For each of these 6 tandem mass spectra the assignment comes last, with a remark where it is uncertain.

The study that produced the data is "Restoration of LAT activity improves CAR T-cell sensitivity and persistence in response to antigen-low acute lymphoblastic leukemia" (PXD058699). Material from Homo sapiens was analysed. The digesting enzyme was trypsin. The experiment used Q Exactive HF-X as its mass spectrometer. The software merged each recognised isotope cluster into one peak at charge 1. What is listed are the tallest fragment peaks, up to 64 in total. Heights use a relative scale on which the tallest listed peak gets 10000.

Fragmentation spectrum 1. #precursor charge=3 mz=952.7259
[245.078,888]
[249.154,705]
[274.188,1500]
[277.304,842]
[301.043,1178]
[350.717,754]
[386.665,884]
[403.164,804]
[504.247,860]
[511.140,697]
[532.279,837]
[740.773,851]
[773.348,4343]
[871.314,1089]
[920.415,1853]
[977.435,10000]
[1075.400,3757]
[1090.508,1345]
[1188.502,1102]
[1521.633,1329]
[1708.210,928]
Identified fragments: 274.188: y2, 532.279: y4, 871.314: y7, 1075.400: y9, 1188.502: y10, 504.247: b5, 1521.633: b17, 773.348: y7-H3PO4, 920.415: y8-H3PO4, 977.435: y9-H3PO4, 1090.508: y10-H3PO4, 245.078: internal ED
What it could be:
- AVFGESGGGGGSGEDEQFLGFGS(+79.97)DEEVR: fairly confident, 90%

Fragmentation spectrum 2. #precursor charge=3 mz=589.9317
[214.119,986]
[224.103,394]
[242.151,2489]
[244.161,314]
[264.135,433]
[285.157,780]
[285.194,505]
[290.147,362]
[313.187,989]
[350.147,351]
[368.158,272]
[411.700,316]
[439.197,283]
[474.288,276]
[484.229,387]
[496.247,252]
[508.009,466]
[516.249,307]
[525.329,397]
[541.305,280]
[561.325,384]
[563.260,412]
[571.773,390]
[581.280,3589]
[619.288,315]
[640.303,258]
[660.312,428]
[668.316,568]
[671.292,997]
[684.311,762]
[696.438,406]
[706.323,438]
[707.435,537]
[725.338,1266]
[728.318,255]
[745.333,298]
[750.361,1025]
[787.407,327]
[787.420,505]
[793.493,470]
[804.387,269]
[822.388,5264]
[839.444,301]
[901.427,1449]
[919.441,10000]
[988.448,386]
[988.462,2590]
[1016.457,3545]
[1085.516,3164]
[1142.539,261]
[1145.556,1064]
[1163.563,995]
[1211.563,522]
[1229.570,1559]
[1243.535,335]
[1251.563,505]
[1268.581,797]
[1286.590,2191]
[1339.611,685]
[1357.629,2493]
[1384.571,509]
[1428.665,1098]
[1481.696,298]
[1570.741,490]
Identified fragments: 290.147: y2, 484.229: y4, 581.280: y5, 668.316: y6, 725.338: y7, 822.388: y8, 411.700: y8(2+), 919.441: y9, 1384.571: y14, 728.318: y15(2+), 242.151: b3, 313.187: b4, 804.387: y8-H2O, 901.427: y9-H2O, 988.462: y10-H3PO4, 1085.516: y11-H3PO4, 1142.539: y12-H3PO4, 571.773: y12-H3PO4(2+), 1229.570: y13-H3PO4, 1286.590: y14-H3PO4, 1357.629: y15-H3PO4, 1428.665: y16-H3PO4, 750.361: y17-H3PO4(2+), 1570.741: y18-H3PO4, 285.194: a4, 214.119: internal AAA, 285.157: internal AAAA
What it could be:
- VAAAAGSGPS(+79.97)PPGSPGHDR: confident, 99%

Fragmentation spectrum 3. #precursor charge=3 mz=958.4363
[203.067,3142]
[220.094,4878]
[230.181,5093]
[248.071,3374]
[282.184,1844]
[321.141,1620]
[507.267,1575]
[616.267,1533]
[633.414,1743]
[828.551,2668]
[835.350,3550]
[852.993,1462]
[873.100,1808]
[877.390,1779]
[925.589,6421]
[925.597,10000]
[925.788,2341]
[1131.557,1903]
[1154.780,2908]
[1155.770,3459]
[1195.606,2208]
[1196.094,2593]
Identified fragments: 220.094: y2, 321.141: y3, 248.071: b2, 835.350: b7, 203.067: y2-NH3, 925.788: precursor-H3PO4(3+)
What it could be:
- SC(+57.02)YSSLHPTSSS(+79.97)IDLELDKPIAATSN: doubtful, 15%
- SC(+57.02)YSSLHPTSS(+79.97)SIDLELDKPIAATSN: doubtful, 15%
- SC(+57.02)YSSLHPTS(+79.97)SSIDLELDKPIAATSN: doubtful, 15%
- SC(+57.02)YSSLHPT(+79.97)SSSIDLELDKPIAATSN: doubtful, 10%
- none of these: tentative, 45%

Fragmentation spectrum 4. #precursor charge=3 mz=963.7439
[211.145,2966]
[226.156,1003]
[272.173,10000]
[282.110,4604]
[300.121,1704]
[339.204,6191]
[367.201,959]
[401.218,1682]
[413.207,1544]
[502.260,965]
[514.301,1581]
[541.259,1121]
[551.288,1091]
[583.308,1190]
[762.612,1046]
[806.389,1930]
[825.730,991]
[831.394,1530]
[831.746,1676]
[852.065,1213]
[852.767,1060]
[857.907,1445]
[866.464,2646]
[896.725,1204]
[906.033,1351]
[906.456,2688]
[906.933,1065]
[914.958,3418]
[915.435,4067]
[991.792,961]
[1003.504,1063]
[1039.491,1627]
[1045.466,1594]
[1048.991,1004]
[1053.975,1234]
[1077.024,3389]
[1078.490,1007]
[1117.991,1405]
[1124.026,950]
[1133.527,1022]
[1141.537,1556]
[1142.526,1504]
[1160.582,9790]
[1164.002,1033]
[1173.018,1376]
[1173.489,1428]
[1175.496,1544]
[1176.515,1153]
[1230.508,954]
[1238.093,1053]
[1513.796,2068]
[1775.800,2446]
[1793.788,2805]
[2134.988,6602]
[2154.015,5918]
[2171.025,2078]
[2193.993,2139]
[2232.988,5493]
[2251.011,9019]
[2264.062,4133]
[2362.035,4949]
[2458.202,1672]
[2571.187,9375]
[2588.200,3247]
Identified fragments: 272.173: y2, 401.218: y3, 514.301: y4, 300.121: b3, 413.207: b4, 541.259: b5, 1793.788: y16-H3PO4, 1053.975: y19-H3PO4(2+), 2193.993: y20-H3PO4, 2251.011: y21-H3PO4, 1230.508: y22-NH3(2+), 282.110: b3-H2O, 339.204: internal PLQ
What it could be:
- DSPLQGSGQQNSQAGQRNSTS(+79.97)S(+79.97)IEPR: doubtful, 15%
- DSPLQGSGQQNSQAGQRNS(+79.97)TS(+79.97)SIEPR: doubtful, 15%
- DSPLQGSGQQNSQAGQRNST(+79.97)S(+79.97)SIEPR: doubtful, 15%
- DSPLQGSGQQNSQAGQRNS(+79.97)TSS(+79.97)IEPR: doubtful, 10%
- none of these: tentative, 45%

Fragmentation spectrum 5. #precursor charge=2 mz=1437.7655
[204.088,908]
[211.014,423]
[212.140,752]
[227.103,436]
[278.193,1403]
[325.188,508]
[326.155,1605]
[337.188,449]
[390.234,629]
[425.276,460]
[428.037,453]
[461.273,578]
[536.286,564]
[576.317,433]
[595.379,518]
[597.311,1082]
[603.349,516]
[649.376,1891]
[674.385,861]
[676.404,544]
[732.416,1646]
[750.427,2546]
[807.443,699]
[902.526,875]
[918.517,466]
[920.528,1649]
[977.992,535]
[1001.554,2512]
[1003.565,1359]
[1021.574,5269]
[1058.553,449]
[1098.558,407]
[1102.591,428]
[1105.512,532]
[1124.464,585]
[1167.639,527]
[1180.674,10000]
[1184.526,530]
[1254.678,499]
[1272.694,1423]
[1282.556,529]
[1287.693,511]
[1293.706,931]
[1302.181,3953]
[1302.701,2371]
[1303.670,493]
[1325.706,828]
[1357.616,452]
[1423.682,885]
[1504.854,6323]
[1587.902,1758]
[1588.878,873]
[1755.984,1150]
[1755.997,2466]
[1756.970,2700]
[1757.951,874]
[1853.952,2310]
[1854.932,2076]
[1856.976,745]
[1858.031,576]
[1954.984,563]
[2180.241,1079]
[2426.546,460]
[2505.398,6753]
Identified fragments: 390.234: y4, 461.273: y5, 603.349: y7, 674.385: y8, 1180.674: y14, 1504.854: y18, 1853.952: y21, 1954.984: y22, 977.992: y22(2+), 1302.181: y28(2+), 597.311: b6, 807.443: b8, 920.528: b9, 1021.574: b10, 1587.902: y19-H3PO4, 1755.984: y21-H3PO4, 2180.241: y25-H3PO4, 2505.398: y28-H3PO4, 902.526: b9-H2O, 1003.565: b10-H2O, 1272.694: b13-H3PO4, 325.188: internal PGGL, 326.155: internal PPM, 337.188: internal PPAA, 425.276: internal PLLT, 649.376: internal PPMPLL
What it could be:
- AVTPPMPLLTPAT(+79.97)PGGLPPAAAVAAAAATAK: fairly confident, 90%

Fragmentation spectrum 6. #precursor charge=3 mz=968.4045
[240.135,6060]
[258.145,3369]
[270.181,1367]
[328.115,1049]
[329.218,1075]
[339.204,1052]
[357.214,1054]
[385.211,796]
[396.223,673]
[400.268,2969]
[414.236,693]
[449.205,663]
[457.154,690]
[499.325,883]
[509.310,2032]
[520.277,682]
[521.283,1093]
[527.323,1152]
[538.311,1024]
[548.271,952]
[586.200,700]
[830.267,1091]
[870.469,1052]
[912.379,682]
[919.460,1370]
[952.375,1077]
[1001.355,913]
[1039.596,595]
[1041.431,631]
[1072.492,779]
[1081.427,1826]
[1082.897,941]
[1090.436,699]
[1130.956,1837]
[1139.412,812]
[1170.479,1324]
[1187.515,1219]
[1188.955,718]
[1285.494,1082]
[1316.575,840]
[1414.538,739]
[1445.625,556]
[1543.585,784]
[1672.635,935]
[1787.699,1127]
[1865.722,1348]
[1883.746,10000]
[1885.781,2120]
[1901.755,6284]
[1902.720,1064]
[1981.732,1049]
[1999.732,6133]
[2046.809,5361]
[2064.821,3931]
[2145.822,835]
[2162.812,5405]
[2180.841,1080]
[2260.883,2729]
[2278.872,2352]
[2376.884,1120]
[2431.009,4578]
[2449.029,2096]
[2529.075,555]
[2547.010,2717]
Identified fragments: 400.268: y3, 912.379: y7, 1041.431: y8, 1170.479: y9, 1285.494: y10, 1414.538: y11, 1543.585: y12, 1672.635: y13, 1999.732: y16, 2162.812: y17, 1139.412: y18(2+), 2376.884: y19, 1188.955: y19(2+), 2547.010: y21, 258.145: b3, 357.214: b4, 414.236: b5, 527.323: b6, 1072.492: y9-H3PO4, 1187.515: y10-H3PO4, 1316.575: y11-H3PO4, 1445.625: y12-H3PO4, 1901.755: y16-H3PO4, 1981.732: y16-H2O, 2064.821: y17-H3PO4, 1090.436: y18-H3PO4(2+), 2278.872: y19-H3PO4, 2449.029: y21-H3PO4, 240.135: b3-H2O, 339.204: b4-H2O, 396.223: b5-H2O, 509.310: b6-H2O, 329.218: a4, 499.325: a6, 270.181: internal LVG, 328.115: internal PDD, 385.211: internal GLVD, 586.200: internal PDDEE
What it could be:
- GSLVGLVDYPDDEEEDEEEESS(+79.97)PRK: fairly confident, 85%
- GSLVGLVDYPDDEEEDEEEES(+79.97)SPRK: doubtful, 15%